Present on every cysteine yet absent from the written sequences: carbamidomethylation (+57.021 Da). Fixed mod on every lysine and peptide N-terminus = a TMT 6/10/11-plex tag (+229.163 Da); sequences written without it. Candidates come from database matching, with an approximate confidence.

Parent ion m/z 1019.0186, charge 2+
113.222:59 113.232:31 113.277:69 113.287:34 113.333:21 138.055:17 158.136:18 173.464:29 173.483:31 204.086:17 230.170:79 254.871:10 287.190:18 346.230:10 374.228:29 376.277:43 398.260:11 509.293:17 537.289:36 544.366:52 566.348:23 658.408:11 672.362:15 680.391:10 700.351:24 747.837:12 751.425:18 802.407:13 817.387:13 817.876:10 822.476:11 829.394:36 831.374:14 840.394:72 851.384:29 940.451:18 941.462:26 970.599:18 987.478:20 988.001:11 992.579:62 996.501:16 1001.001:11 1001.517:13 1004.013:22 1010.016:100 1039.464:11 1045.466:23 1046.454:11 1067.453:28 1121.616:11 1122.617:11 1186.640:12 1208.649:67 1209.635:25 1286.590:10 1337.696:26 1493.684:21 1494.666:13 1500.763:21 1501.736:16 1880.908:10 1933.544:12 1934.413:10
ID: no confident match
Measured neutral mass: 2036.023 Da

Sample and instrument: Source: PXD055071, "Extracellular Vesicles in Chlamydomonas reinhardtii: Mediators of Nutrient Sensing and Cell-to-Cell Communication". The sample was taken from Chlamydomonas reinhardtii. The sample: material: extracellular vesicles from culture medium. Protease for the digest: trypsin. MS instrument: Orbitrap Fusion | fragmentation: HCD.